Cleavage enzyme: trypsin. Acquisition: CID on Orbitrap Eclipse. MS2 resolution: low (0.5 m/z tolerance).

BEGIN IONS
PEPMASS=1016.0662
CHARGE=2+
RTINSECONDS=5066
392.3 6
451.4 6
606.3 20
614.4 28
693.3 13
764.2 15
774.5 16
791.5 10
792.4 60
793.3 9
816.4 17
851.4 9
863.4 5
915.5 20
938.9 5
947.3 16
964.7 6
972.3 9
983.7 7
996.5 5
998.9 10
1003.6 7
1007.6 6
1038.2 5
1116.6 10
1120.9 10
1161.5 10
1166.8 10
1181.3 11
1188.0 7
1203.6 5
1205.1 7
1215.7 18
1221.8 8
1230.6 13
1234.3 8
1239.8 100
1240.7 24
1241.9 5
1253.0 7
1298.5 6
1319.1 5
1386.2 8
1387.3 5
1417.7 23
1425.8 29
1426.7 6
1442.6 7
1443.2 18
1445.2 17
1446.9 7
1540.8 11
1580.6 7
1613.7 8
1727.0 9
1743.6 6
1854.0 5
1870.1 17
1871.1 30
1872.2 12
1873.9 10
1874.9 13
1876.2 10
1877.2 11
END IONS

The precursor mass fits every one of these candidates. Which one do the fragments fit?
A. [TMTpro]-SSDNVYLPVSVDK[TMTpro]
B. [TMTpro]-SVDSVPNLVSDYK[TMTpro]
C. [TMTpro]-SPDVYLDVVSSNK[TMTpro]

B
Matching the b and y ions to the spectrum gives 4 for A, 16 for B and 3 for C.

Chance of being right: 0.99
What each peak is: b1 (392.3), y1 (451.4), b3 (606.3), y2 (614.4), b4 (693.3), b5-H2O (774.5), b5 (792.4), b5 isotope (793.3), y4 (816.4), y5 (915.5), b7 (1003.6), b8 (1116.6), b9 (1215.7), y8-H2O (1221.8), y8 (1239.8), y8 isotope (1240.7), b11 (1417.7), y10 (1425.8), y10 isotope (1426.7), y11 (1540.8)